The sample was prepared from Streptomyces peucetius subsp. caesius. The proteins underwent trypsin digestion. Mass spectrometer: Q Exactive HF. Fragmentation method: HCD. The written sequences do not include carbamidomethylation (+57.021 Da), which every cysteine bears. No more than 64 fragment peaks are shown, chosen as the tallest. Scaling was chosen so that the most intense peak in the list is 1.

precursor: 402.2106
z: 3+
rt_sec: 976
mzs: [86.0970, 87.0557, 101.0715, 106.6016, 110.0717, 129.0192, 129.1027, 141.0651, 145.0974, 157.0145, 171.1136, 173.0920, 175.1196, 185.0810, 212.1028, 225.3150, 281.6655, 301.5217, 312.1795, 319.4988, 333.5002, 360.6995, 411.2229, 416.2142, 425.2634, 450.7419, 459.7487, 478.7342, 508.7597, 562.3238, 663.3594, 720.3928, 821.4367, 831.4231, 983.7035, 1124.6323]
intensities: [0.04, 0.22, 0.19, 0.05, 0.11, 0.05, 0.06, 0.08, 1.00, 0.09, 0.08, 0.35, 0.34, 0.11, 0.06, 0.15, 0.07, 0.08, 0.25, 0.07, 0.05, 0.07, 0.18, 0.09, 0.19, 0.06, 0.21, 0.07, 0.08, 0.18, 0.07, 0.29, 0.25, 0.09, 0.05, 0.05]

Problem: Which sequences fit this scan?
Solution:
- TANPTGTHIHR, 0.99

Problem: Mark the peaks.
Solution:
- 145.0974: a2
- 173.0920: b2
- 175.1196: y1
- 720.3928: y6
- 312.1795: y2
- 821.4367: y7
- 87.0557: imm(N)
- 459.7487: y8++
- 425.2634: y3
- 411.2229: y7++
- 562.3238: y4
- 110.0717: imm(H)
- 360.6995: y6++
- 281.6655: y4++
- 450.7419: y8-H2O++
- 212.1028: internal NP
- 86.0970: imm(L/I)